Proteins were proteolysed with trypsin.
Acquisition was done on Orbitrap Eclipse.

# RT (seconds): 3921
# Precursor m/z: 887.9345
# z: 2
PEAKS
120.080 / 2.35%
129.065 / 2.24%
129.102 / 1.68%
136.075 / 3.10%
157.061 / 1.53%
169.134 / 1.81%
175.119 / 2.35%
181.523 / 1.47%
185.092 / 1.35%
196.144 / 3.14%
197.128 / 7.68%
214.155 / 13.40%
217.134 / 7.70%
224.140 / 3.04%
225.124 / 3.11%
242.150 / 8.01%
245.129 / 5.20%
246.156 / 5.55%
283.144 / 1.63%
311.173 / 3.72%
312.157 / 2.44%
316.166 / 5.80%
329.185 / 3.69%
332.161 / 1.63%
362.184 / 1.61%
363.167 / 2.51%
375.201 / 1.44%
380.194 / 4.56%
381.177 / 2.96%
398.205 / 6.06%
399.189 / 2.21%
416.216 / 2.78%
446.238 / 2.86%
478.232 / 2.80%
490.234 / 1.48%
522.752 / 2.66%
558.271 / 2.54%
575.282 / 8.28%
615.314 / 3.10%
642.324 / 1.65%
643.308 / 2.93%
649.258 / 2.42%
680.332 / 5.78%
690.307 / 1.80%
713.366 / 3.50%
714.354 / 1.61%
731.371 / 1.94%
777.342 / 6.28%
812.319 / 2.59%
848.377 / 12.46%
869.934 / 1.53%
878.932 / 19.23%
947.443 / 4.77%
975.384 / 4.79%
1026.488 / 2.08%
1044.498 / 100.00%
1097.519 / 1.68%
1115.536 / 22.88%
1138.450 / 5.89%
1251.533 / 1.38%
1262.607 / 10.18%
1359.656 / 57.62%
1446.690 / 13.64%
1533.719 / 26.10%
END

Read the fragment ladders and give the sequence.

The precursor at m/z 887.9345 with charge 2+ has a neutral mass of 1773.854 Da.

For the y series, read from the C-terminus and start from water plus a proton (19.018):
y1 175.119: +156.101 = R
y2 246.156: +71.037 = A
y3 375.201: +129.045 = E
y4 446.238: +71.037 = A
y5 575.282: +129.044 = E
y6 690.307: +115.025 = D
y7 777.342: +87.035 = S
y8 848.377: +71.035 = A
y9 947.443: +99.066 = V
y10 1044.498: +97.055 = P
y11 1115.536: +71.038 = A
y12 1262.607: +147.071 = F
y13 1359.656: +97.049 = P
y14 1446.690: +87.034 = S
y15 1533.719: +87.029 = S
End of the y ladder to MH+: 241.14 = possibly L/I + Q (order not shown)

For the b series, read from the N-terminus and start from a proton (1.007):
b2 242.150: +241.143 = possibly L/I + Q (order not shown)
b3 329.185: +87.035 = S
b4 416.216: +87.031 = S
b? 731.371: +315.155 = an unread stretch

These steps get as far as [241.143 Da]SSPFAPVASDEAEAR, leaving the gaps open.

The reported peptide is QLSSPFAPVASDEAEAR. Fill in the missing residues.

- QL: calculated 241.143, observed 241.143
Peptide mass: 1773.853 Da (calculated).

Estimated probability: 99%
Peaks accounted for: 120.080: imm F | 169.134: int. PV-CO | 175.119: y1 | 185.092: int. SP | 197.128: int. PV | 214.155: a2 | 217.134: int. PF-CO | 224.140: b2-H2O | 225.124: b2-NH3 | 242.150: b2 | 245.129: int. PF | 246.156: y2 | 311.173: b3-H2O | 312.157: b3-NH3 | 316.166: int. PFA | 329.185: b3 | 332.161: int. SPF | 375.201: y3 | 398.205: b4-H2O | 399.189: b4-NH3 | 416.216: b4 | 446.238: y4 | 522.752: y10^2 | 558.271: y11^2 | 575.282: y5 | 642.324: b6-H2O | 643.308: b6-NH3 | 680.332: y13^2 | 690.307: y6 | 713.366: b7-H2O | 714.354: b7-NH3 | 731.371: b7 | 777.342: y7 | 848.377: y8 | 878.932: p-H2O^2 | 947.443: y9 | 1026.488: y10-H2O | 1044.498: y10 | 1097.519: y11-H2O | 1115.536: y11 | 1262.607: y12 | 1359.656: y13 | 1446.690: y14 | 1533.719: y15